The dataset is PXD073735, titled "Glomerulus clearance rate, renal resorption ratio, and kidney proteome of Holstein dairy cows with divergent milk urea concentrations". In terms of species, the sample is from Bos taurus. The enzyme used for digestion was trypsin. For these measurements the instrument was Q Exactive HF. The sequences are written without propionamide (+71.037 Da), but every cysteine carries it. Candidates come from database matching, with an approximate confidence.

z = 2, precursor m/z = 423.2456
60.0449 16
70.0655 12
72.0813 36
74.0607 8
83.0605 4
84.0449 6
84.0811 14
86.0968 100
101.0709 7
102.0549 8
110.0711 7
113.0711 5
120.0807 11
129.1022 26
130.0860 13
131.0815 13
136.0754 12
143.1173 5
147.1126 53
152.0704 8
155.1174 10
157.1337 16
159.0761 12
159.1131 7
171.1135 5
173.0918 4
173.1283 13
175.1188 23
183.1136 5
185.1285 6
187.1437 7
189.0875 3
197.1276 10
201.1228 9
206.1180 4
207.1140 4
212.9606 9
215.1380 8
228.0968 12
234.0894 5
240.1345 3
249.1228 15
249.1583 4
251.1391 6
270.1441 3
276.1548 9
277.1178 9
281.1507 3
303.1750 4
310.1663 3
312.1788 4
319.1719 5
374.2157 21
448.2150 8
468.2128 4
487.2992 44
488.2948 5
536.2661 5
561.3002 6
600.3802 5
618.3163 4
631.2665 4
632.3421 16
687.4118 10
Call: ASSILAQR
Assignment confidence: 0.98
Not ruled out: none found
Mass error: -0.0 ppm
Explained intensity: 37%
Organism: Bos taurus
Precursor neutral mass: 844.477 Da
Residues the ladder does not order: A1-S2
Marked peaks: y1+ = 175.1188, y2+ = 303.1750, y3+ = 374.2157, y4+ = 487.2992, y5+ = 600.3802, y6+ = 687.4118, b2+ = 159.0761, b3-H2O+ = 228.0968, a2+ = 131.0815, Imm-S = 60.0449, Imm-Q-NH3 = 84.0449, Imm-L/I = 86.0968, Imm-Q = 101.0709